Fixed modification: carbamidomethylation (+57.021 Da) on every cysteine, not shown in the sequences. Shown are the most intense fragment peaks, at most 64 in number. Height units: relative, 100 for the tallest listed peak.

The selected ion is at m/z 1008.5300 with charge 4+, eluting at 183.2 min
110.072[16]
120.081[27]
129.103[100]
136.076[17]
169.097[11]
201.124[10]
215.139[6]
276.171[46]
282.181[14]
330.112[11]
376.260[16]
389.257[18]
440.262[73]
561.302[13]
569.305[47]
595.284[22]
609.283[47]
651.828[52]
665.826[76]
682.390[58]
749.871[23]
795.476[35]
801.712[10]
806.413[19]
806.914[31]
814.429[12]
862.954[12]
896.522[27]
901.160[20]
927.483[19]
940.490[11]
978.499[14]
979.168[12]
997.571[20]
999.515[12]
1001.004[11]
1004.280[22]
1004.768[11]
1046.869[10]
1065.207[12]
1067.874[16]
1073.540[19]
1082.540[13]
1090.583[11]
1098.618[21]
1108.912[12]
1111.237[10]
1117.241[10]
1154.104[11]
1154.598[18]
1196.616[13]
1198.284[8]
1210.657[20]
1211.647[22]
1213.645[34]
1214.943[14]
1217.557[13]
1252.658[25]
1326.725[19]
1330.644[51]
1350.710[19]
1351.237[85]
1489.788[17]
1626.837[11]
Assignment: FKIGDQEFDHLPALLEFYKIHYLDTTTLIEPAPR
Chance of being right: 0.99
PTMs: none
Monoisotopic mass: 4030.0880 Da
Precursor mass error: +0.7 ppm
Cleavages seen: 22 of 33
Protein's organism: Homo sapiens
Precursor neutral mass: 4030.091 Da
Fragment assignments:
ion	m/z
Imm-H	110.072
Imm-F	120.081
Imm-Y	136.076
int PA	169.097
int TL	215.139
b2	276.171
int LPA	282.181
b3	389.257
y4	440.262
b5	561.302
y5	569.305
b10(2+)	609.283
b11(2+)	665.826
y6	682.390
b13(2+)	749.871
y7	795.476
b14(2+)	806.413
b14(2+) iso1	806.914
b15(2+)	862.954
y8	896.522
y23(3+)	901.160
b16(2+)	927.483
b24(3+)	978.499
y9	997.571
b17(2+)	1001.004
p-NH3(4+)	1004.280
b18-H2O(2+)	1073.540
b18(2+)	1082.540
y10	1098.618
b28(3+)	1117.241
y19(2+)	1154.104
y19(2+) iso1	1154.598
y11-NH3	1196.616
y20(2+)	1210.657
y11	1213.645
y31(3+)	1214.943
b10	1217.557
y32(3+)	1252.658
y12	1326.725
b11	1330.644
y23(2+)	1351.237
y13	1489.788
y14	1626.837

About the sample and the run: Organism: Homo sapiens. Conditions of this sample: strain: K562; material: cytoplasmic fraction; extract: total protein; method: nanoLC-MS/MS Q Exactive Plus, data-dependent. Enzyme: trypsin. The method of fragmentation was HCD.